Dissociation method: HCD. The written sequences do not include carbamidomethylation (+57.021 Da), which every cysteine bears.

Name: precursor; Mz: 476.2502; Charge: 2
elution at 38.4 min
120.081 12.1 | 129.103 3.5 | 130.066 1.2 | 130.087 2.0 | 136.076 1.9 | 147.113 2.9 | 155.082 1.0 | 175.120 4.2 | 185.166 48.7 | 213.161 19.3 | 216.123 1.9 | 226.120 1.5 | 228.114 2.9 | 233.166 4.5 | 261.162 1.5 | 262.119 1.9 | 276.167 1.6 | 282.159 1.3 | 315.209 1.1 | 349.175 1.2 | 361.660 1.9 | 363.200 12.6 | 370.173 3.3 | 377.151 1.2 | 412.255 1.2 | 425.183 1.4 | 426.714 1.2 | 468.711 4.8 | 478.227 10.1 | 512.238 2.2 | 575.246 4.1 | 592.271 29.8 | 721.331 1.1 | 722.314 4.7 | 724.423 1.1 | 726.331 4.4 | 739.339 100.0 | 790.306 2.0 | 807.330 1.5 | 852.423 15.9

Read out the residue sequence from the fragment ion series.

The precursor ion (m/z 476.2502, charge 2+) has a neutral mass of 950.486 Da.

y series, read from the C-terminus, beginning at water plus a proton (19.018):
y1 175.120: +156.102 = R
y2 276.167: +101.047 = T
y3 363.200: +87.033 = S
y4 478.227: +115.027 = D
y5 592.271: +114.044 = N
y6 739.339: +147.068 = F
y7 852.423: +113.084 = L/I
What remains between the final y ion and the whole peptide (MH+)? 99.07 = V

The sequence assigned to this spectrum is VLFNDSTR, and its computed mass is 950.482 Da. Note that the steps do not separate L from I.

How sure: 99%
Annotation: 120.08 immonium F; 175.12 y1; 185.17 a2; 213.16 b2; 233.17 int LF-CO; 261.16 int LF; 262.12 int FN; 276.17 y2; 361.66 y6-NH3 2+; 363.20 y3; 370.17 y6 2+; 426.71 y7 2+; 478.23 y4; 575.25 y5-NH3; 592.27 y5; 721.33 y6-H2O; 722.31 y6-NH3; 739.34 y6; 852.42 y7